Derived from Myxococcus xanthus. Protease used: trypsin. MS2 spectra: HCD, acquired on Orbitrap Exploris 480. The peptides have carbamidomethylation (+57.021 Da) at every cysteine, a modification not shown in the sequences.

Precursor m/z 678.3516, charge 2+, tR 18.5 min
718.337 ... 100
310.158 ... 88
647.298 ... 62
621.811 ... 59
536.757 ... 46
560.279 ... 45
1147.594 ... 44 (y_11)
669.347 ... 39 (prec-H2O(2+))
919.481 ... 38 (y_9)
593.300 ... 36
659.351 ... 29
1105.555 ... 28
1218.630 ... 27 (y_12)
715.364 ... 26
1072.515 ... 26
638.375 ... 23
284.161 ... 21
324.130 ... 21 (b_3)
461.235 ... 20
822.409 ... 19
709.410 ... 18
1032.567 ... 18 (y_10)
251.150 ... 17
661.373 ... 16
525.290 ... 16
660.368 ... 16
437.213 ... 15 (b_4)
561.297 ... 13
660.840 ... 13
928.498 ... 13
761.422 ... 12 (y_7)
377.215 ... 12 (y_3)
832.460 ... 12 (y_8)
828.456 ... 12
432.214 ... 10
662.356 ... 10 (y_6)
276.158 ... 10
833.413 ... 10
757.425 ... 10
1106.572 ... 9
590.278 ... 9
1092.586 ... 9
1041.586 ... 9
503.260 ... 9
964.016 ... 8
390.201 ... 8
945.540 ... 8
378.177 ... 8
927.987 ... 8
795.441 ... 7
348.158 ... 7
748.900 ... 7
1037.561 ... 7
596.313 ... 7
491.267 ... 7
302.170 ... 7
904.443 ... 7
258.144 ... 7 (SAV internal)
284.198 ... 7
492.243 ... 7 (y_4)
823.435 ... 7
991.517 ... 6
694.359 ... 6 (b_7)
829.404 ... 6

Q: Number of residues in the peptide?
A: It has 13 residues.

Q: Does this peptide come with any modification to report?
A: None.

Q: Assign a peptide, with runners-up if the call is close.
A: HADISAVVADTTR
ID confidence: high

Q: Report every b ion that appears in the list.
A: b3, b4 and b7.

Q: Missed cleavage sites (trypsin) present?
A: No.